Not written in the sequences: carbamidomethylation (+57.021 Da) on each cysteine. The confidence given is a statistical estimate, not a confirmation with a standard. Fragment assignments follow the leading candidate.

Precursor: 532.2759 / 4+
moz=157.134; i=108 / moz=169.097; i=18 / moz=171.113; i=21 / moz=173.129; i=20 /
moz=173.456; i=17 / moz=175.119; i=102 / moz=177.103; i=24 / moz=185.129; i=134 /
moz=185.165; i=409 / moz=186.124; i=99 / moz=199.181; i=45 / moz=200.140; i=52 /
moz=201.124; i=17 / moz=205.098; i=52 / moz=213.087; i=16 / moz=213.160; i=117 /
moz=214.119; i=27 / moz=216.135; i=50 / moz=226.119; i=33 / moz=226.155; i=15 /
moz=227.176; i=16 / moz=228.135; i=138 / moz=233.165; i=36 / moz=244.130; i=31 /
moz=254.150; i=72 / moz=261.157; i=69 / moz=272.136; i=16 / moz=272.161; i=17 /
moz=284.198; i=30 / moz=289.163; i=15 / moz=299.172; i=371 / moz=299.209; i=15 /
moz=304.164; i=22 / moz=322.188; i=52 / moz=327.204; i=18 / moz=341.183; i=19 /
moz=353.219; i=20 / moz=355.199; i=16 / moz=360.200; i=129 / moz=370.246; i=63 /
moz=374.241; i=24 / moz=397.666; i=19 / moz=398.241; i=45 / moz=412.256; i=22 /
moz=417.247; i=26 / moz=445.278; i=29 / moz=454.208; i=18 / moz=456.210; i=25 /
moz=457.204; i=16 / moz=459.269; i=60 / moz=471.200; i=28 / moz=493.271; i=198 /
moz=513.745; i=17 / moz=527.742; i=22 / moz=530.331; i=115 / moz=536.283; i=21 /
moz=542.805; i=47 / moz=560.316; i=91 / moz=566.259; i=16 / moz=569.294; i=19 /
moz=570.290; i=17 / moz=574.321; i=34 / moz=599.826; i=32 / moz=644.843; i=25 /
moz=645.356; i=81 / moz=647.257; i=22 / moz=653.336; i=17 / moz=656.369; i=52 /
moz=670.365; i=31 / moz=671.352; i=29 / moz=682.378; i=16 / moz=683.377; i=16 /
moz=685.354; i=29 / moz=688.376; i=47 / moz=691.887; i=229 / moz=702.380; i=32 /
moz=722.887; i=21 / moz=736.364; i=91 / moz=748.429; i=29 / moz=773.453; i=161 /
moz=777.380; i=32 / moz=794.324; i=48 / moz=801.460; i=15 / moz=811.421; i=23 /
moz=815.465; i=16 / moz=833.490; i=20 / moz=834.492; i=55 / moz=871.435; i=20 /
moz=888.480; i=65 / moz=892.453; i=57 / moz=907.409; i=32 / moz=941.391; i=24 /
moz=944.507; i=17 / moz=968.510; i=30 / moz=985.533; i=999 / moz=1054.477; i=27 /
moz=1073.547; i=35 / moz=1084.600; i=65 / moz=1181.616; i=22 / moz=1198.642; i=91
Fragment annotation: y1 +R at 175.119; y2 +N at 289.163; y3 +A at 360.200; y4 +V at 459.269; y5 +T at 560.316; y6 +Q at 688.376; y7 +I at 801.460; b3 +GTI at 272.161; y2-NH3 at 272.136; y6-H2O at 670.365; y6-NH3 at 671.352; b3-H2O at 254.150
Interpretation: GTILFGAHDHEFIQTVANR
Confidence in the match: 90%
PTMs: none; Cleavages seen: 8 of 18; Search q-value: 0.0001; Protein match: ABC transporter, ATP-binding protein (HMPREF0397_0640, D5RBQ5); Residues: 487-505; Species: Fusobacterium nucleatum; Neutral mass: 2125.074 Da; Order not fixed by the main ion series: G1-I3, L4-F12
Another precursor seems to contribute: FGVSKEEIQEALNK (3+), giving b2 at 205.098; y2 at 261.157; b3 at 304.164; y3 at 374.241; y4 at 445.278; y5 at 574.321; y6 at 702.380; b7 at 777.380; y7 at 815.465; y8 at 944.507; y9 at 1073.547

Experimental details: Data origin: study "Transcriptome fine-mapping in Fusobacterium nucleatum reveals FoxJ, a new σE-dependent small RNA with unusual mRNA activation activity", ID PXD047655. The sample derives from Fusobacterium nucleatum subsp. nucleatum ATCC 23726. Digested with trypsin. Instrument = Orbitrap Fusion; fragmentation = HCD.